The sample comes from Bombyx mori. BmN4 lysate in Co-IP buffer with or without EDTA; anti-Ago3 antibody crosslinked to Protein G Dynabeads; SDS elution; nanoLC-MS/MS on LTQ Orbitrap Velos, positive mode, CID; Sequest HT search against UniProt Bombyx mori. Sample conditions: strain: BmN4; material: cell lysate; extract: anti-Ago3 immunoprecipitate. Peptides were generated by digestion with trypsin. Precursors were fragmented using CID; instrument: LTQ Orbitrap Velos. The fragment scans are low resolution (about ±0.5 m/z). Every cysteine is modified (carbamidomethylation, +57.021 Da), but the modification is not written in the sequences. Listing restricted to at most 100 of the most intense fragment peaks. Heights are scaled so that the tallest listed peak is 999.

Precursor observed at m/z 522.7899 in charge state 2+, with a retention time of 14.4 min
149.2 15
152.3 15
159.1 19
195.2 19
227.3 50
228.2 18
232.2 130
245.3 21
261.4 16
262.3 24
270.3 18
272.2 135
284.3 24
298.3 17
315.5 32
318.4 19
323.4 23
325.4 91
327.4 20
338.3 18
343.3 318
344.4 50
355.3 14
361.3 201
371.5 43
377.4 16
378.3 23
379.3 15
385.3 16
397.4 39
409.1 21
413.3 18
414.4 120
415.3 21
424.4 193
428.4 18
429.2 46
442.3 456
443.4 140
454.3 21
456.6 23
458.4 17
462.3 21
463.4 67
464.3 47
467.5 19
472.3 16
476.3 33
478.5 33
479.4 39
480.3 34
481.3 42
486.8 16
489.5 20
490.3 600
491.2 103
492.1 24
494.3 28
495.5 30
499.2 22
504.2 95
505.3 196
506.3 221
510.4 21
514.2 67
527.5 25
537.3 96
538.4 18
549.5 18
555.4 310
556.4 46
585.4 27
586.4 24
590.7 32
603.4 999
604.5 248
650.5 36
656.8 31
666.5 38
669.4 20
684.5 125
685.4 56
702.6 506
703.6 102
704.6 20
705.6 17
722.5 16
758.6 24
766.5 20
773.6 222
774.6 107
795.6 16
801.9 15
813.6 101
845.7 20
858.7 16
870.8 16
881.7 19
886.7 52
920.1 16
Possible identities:
1. SALAVLEEGR (very strong)
PTMs: none
Molecular formula: C44H77N13O16
Monoisotopic mass: 1043.5611 Da
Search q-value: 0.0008
Fragment assignments:
y2	232.2
b3	272.2
b4-H2O	325.4
b4	343.3
y3	361.3
a5	414.4
b5-H2O	424.4
b5	442.3
b5 isotope	443.4
y4	490.3
y4 isotope	491.2
b6-H2O	537.3
b6-H2O isotope	538.4
b6	555.4
b6 isotope	556.4
y5-H2O	585.4
y5	603.4
y5 isotope	604.5
b7-H2O	666.5
b7	684.5
y6	702.6
y6 isotope	703.6
y7	773.6
y7 isotope	774.6
b8	813.6
y8	886.7